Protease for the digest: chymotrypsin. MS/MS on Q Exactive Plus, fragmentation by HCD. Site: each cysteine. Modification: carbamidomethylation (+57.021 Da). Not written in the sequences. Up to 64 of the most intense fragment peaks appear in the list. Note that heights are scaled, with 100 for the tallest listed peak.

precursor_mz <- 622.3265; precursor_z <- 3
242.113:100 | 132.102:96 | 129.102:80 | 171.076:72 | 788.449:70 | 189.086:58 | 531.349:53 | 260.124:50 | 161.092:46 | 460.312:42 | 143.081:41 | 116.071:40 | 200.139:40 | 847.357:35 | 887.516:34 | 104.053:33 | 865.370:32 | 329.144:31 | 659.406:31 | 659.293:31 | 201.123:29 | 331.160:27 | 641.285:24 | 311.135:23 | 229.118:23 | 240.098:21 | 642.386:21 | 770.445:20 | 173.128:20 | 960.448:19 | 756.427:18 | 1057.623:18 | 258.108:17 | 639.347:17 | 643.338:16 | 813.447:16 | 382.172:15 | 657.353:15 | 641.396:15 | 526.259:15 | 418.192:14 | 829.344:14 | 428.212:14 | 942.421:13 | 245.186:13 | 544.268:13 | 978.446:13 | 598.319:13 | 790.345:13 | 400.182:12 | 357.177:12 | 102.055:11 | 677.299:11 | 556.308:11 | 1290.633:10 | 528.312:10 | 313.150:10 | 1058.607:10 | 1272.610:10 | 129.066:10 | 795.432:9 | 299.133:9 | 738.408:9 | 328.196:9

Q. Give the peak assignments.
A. y1 = 132.102 | y2 = 245.186 | y4 = 460.312 | y5 = 531.349 | y6 = 659.406 | y7 = 788.449 | y8 = 887.516 | y10 = 1057.623 | b2 = 189.086 | b3 = 260.124 | b4 = 331.160 | b5 = 418.192 | b10 = 865.370 | b11 = 978.446 | y6-H2O = 641.396 | y6-NH3 = 642.386 | y7-H2O = 770.445 | b2-H2O = 171.076 | b3-H2O = 242.113 | b4-H2O = 313.150 | b5-H2O = 400.182 | b8-H2O = 659.293 | b9-H2O = 790.345 | b10-H2O = 847.357 | b11-H2O = 960.448 | a2 = 161.092 | internal AA = 143.081 | internal SL-CO = 173.128 | internal AK = 200.139 | internal SL = 201.123 | internal VE = 229.118 | internal EQ-H2O = 240.098 | internal EQ = 258.108 | internal EQA-H2O = 311.135 | internal QAK = 328.196 | internal EQA = 329.144 | internal VEQ = 357.177 | internal VEQA = 428.212 | Imm-E = 102.055 | Imm-M = 104.053

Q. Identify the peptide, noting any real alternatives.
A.
* STAASGTTMGLVEQAKSLL, probability 99%